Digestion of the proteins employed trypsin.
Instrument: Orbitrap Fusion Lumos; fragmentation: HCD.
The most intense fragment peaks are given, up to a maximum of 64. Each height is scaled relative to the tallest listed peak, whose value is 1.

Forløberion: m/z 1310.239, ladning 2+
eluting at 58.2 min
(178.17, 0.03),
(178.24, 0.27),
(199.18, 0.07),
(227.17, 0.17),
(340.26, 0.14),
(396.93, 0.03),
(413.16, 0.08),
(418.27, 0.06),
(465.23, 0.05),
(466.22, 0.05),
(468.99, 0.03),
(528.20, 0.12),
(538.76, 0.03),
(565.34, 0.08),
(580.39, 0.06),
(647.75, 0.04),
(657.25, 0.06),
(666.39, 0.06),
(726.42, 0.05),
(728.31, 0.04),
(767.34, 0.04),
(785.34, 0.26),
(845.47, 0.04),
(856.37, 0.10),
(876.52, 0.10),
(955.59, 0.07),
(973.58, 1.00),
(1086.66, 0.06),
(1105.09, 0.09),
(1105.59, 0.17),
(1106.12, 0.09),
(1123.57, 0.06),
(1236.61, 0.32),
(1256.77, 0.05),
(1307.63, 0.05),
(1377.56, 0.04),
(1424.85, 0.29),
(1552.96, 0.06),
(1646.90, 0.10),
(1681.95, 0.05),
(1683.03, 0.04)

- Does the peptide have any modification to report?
  None.

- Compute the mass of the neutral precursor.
  Taking the proton mass 1.00728 off the m/z and then multiplying by 2 gives 2618.463 Da.

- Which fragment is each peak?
  199.18 [a2+] | 227.17 [b2+] | 340.26 [b3+] | 413.16 [int. PGEE] | 418.27 [y4+] | 528.20 [int. PGEED] | 565.34 [y5+] | 666.39 [y6+] | 876.52 [y8+] | 973.58 [y9+] | 1086.66 [y10+] | 1105.09 [y21++] | 1105.59 [y21++ isotope] | 1256.77 [y12+] | 1424.85 [y14+] | 1552.96 [y15+] | 1646.90 [b16+]

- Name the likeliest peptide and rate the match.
  LLLAPGEEDEKPAGLIPPLTFGLTK
Certainty: 99%
Not ruled out: none

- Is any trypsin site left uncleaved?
  No missed sites.

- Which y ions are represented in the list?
  y4, y5, y6, y8, y9, y10, y12, y14, y15 and y21.

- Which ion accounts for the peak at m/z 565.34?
  m/z 565.34 is labelled y5+, which refers to the last 5 residues (FGLTK), charge 1+.